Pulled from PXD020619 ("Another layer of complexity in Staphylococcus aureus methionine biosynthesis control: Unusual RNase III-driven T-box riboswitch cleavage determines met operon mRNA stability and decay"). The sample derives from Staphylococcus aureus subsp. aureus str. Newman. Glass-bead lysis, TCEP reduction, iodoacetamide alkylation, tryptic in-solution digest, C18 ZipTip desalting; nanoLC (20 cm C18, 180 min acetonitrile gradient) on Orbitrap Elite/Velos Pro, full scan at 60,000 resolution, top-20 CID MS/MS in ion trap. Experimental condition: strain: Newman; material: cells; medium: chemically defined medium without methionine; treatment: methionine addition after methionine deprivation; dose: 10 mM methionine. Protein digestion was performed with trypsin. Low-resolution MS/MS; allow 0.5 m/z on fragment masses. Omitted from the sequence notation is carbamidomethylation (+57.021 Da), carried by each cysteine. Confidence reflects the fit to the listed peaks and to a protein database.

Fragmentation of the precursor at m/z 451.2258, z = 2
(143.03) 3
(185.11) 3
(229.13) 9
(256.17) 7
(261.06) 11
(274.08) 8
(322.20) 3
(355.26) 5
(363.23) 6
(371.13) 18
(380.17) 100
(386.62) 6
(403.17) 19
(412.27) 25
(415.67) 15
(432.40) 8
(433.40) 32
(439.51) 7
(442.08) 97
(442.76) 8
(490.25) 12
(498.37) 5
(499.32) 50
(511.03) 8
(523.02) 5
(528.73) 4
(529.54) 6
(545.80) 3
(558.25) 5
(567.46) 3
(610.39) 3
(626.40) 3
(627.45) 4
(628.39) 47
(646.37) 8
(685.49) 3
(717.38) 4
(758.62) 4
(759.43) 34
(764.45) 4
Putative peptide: AAMESGVAR(+10) (99%)
Modified residues: a heavy SILAC label on R9
Calculated mass: 900.4363 Da
Mass error: +0.9 ppm
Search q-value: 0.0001
Species: Staphylococcus aureus
Precursor neutral mass: 900.437 Da
Residues the ladder does not order: none
Annotated peaks: y7^2 = 380.17; precursor-H2O^2 = 442.08; y5 = 499.32; y6 = 628.39; y7 = 759.43; y4 = 412.27; b4 = 403.17; y8^2 = 415.67; b5 = 490.25; b3 = 274.08; b7 = 646.37; y3 = 355.26; b8 = 717.38; b2 = 143.03; y6-H2O = 610.39; y1 = 185.11